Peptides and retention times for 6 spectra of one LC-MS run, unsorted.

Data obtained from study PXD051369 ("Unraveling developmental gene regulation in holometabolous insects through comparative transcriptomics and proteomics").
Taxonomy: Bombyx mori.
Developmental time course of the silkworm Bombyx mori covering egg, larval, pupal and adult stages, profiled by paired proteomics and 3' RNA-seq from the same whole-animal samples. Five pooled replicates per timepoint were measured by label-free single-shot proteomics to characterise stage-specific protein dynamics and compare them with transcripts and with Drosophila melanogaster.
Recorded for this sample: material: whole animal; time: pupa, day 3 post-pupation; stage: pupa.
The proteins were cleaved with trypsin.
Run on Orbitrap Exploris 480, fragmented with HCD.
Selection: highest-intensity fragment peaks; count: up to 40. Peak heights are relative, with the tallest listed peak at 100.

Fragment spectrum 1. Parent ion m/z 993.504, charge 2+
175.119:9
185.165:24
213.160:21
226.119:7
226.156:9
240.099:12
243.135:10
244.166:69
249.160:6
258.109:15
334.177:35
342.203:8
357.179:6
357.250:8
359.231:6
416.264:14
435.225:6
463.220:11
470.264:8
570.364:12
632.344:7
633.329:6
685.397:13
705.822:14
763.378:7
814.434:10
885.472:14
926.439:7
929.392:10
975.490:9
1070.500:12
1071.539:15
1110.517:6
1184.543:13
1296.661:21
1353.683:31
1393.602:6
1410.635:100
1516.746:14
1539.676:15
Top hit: LVEQYGPQWAEN(+0.98)NVIPK
Estimated probability: 95%
Peak labels:
175.119:9 <?>
185.165:24 <a2>
213.160:21 <b2>
226.119:7 <int PQ>
226.156:9 <y2-H2O>
240.099:12 <int EQ-H2O>
243.135:10 <?>
244.166:69 <y2>
249.160:6 <?>
258.109:15 <int EQ>
334.177:35 <?>
342.203:8 <b3>
357.179:6 <int VEQ>
357.250:8 <y3>
359.231:6 <?>
416.264:14 <?>
435.225:6 <?>
463.220:11 <?>
470.264:8 <b4>
570.364:12 <y5>
632.344:7 <?>
633.329:6 <b5>
685.397:13 <y6>
705.822:14 <?>
763.378:7 <?>
814.434:10 <y7>
885.472:14 <y8>
926.439:7 <?>
929.392:10 <?>
975.490:9 <?>
1070.500:12 <?>
1071.539:15 <y9>
1110.517:6 <?>
1184.543:13 <?>
1296.661:21 <y11>
1353.683:31 <y12>
1393.602:6 <?>
1410.635:100 <?>
1516.746:14 <y13>
1539.676:15 <?>
tR = 88.3 min

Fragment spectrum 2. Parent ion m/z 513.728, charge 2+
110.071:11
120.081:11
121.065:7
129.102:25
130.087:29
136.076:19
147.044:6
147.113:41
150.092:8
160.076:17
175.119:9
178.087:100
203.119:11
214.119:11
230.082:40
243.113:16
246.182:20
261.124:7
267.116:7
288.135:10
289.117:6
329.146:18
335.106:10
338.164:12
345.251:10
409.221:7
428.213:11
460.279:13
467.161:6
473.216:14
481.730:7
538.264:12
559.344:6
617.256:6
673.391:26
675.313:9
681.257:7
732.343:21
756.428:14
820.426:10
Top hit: M(+15.99)FGHEFSR
Estimated probability: 99%
Peak labels:
110.071:11 <imm. H>
120.081:11 <imm. F>
121.065:7 <?>
129.102:25 <?>
130.087:29 <?>
136.076:19 <?>
147.044:6 <?>
147.113:41 <?>
150.092:8 <?>
160.076:17 <?>
175.119:9 <y1>
178.087:100 <?>
203.119:11 <?>
214.119:11 <?>
230.082:40 <?>
243.113:16 <?>
246.182:20 <?>
261.124:7 <y4-NH3++>
267.116:7 <a2>
288.135:10 <b3-CH4SO>
289.117:6 <?>
329.146:18 <?>
335.106:10 <?>
338.164:12 <y5++>
345.251:10 <?>
409.221:7 <y3>
428.213:11 <?>
460.279:13 <?>
467.161:6 <?>
473.216:14 <?>
481.730:7 <p-CH4SO++>
538.264:12 <y4>
559.344:6 <?>
617.256:6 <?>
673.391:26 <?>
675.313:9 <y5>
681.257:7 <?>
732.343:21 <y6>
756.428:14 <?>
820.426:10 <?>
tR = 64.9 min

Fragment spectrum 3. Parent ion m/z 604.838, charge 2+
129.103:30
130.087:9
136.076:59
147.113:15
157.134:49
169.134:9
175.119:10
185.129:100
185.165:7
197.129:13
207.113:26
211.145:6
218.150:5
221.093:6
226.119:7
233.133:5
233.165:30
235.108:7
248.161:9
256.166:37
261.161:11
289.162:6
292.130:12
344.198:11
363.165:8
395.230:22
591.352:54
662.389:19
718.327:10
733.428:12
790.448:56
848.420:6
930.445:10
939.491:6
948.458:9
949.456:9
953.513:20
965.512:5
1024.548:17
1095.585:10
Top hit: IAAYGAAPVFTK
Estimated probability: 99%
Peak labels:
129.103:30 <y1-H2O>
130.087:9 <y1-NH3>
136.076:59 <imm. Y>
147.113:15 <y1>
157.134:49 <a2>
169.134:9 <int PV-CO>
175.119:10 <?>
185.129:100 <b2>
185.165:7 <?>
197.129:13 <int PV>
207.113:26 <int AY-CO>
211.145:6 <?>
218.150:5 <?>
221.093:6 <int YG>
226.119:7 <?>
233.133:5 <?>
233.165:30 <?>
235.108:7 <int AY>
248.161:9 <y2>
256.166:37 <b3>
261.161:11 <?>
289.162:6 <?>
292.130:12 <int AYG>
344.198:11 <int PVF>
363.165:8 <int AAYG>
395.230:22 <y3>
591.352:54 <y5>
662.389:19 <y6>
718.327:10 <?>
733.428:12 <y7>
790.448:56 <y8>
848.420:6 <?>
930.445:10 <?>
939.491:6 <?>
948.458:9 <?>
949.456:9 <?>
953.513:20 <y9>
965.512:5 <?>
1024.548:17 <y10>
1095.585:10 <y11>
tR = 71.6 min

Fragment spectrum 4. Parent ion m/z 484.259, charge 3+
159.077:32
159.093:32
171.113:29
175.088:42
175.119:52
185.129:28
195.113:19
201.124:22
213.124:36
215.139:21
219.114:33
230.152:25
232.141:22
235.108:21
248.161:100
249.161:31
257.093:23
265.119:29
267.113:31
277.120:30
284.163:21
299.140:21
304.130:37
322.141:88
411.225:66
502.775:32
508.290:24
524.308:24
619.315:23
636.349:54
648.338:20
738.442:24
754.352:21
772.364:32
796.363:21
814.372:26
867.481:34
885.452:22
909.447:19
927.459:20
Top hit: (+42.01)-LGAYHETLIYTK
Estimated probability: 85%
Peak labels:
159.077:32 <?>
159.093:32 <?>
171.113:29 <?>
175.088:42 <?>
175.119:52 <?>
185.129:28 <a2>
195.113:19 <b2-H2O>
201.124:22 <?>
213.124:36 <b2>
215.139:21 <int TL>
219.114:33 <?>
230.152:25 <y2-H2O>
232.141:22 <?>
235.108:21 <int AY>
248.161:100 <y2>
249.161:31 <?>
257.093:23 <?>
265.119:29 <int YT>
267.113:31 <?>
277.120:30 <?>
284.163:21 <b3>
299.140:21 <?>
304.130:37 <?>
322.141:88 <?>
411.225:66 <y3>
502.775:32 <y8++>
508.290:24 <?>
524.308:24 <y4>
619.315:23 <?>
636.349:54 <?>
648.338:20 <y11++>
738.442:24 <y6>
754.352:21 <?>
772.364:32 <?>
796.363:21 <b7-H2O>
814.372:26 <b7>
867.481:34 <y7>
885.452:22 <?>
909.447:19 <b8-H2O>
927.459:20 <b8>
tR = 77.1 min

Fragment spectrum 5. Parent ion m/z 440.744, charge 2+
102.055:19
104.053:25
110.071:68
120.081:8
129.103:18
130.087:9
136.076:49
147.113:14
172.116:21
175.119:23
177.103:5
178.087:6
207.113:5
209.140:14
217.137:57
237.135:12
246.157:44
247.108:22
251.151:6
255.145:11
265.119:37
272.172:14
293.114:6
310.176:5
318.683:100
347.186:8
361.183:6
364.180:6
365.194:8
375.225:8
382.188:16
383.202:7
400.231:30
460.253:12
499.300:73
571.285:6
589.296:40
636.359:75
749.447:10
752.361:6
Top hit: MIHVQPR
Estimated probability: 99%
Peak labels:
102.055:19 <?>
104.053:25 <imm. M>
110.071:68 <imm. H>
120.081:8 <?>
129.103:18 <?>
130.087:9 <?>
136.076:49 <?>
147.113:14 <?>
172.116:21 <?>
175.119:23 <y1>
177.103:5 <?>
178.087:6 <?>
207.113:5 <?>
209.140:14 <int HV-CO>
217.137:57 <a2>
237.135:12 <int HV>
246.157:44 <?>
247.108:22 <?>
251.151:6 <int IH>
255.145:11 <y2-NH3>
265.119:37 <?>
272.172:14 <y2>
293.114:6 <?>
310.176:5 <?>
318.683:100 <y5++>
347.186:8 <?>
361.183:6 <?>
364.180:6 <b3-H2O>
365.194:8 <int HVQ>
375.225:8 <y6++>
382.188:16 <b3>
383.202:7 <y3-NH3>
400.231:30 <y3>
460.253:12 <?>
499.300:73 <y4>
571.285:6 <?>
589.296:40 <?>
636.359:75 <y5>
749.447:10 <y6>
752.361:6 <?>
tR = 41.2 min

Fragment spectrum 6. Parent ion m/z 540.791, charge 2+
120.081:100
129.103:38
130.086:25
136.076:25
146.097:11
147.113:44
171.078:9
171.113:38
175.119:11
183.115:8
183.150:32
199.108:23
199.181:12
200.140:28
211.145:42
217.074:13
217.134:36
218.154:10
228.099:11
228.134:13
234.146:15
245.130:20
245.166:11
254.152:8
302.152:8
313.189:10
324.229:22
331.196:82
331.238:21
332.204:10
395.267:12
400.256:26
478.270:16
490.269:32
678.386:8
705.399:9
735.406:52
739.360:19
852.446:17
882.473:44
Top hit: TPFGSLFPSK
Estimated probability: 99%
Peak labels:
120.081:100 <imm. F>
129.103:38 <y1-H2O>
130.086:25 <y1-NH3>
136.076:25 <?>
146.097:11 <?>
147.113:44 <y1>
171.078:9 <?>
171.113:38 <a2>
175.119:11 <?>
183.115:8 <?>
183.150:32 <?>
199.108:23 <b2>
199.181:12 <?>
200.140:28 <?>
211.145:42 <?>
217.074:13 <?>
217.134:36 <int PF-CO>
218.154:10 <?>
228.099:11 <?>
228.134:13 <?>
234.146:15 <y2>
245.130:20 <int PF>
245.166:11 <?>
254.152:8 <?>
302.152:8 <int PFG>
313.189:10 <y3-H2O>
324.229:22 <?>
331.196:82 <y3>
331.238:21 <?>
332.204:10 <?>
395.267:12 <?>
400.256:26 <?>
478.270:16 <y4>
490.269:32 <y9++>
678.386:8 <y6>
705.399:9 <?>
735.406:52 <y7>
739.360:19 <?>
852.446:17 <?>
882.473:44 <y8>
tR = 89.6 min